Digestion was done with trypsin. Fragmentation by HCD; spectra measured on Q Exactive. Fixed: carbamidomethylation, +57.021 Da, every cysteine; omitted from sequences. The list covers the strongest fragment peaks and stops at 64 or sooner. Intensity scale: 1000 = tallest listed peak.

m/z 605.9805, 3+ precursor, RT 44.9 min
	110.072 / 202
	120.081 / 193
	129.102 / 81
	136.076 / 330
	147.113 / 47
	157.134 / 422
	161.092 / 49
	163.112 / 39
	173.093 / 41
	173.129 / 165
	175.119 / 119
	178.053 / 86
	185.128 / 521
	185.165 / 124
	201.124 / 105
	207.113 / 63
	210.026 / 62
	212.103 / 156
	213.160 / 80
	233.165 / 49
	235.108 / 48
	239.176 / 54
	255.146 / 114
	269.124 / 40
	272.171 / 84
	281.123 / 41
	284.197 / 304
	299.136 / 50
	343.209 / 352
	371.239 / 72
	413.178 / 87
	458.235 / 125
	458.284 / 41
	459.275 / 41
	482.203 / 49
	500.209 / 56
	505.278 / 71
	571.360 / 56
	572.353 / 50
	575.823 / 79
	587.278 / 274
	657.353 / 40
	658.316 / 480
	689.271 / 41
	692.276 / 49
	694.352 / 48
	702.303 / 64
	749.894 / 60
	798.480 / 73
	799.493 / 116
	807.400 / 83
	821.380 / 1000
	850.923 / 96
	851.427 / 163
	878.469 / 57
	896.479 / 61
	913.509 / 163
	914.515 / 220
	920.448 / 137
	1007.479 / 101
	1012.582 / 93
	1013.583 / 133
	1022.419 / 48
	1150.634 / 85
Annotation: Y immonium (136.08); a2 (157.13); IS-28 internal (173.13); y1 (175.12); b2 (185.13); IV-28 internal (185.17); IS internal (201.12); YA-28 internal (207.11); PN internal (212.10); IV internal (213.16); YA internal (235.11); y2-17 (255.15); GPN internal (269.12); y2 (272.17); PNS-18 internal (281.12); b3 (284.20); PNS internal (299.14); y3 (343.21); y4 (458.24); y5 (587.28); y6 (658.32); y16-18^2 (807.40); y7 (821.38); b10-18 (878.47); b10 (896.48); y8 (920.45); y9 (1007.48)
Candidates, best first:
1. AIVISGGPNSVYAEDAPR (99%)
Formula: C79H126N22O27
Error: +1.9 ppm
Bonds covered: 11 of 17
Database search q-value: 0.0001
Neutral mass: 1814.920 Da
Stretches of unproven order: A1-I2, I4-N9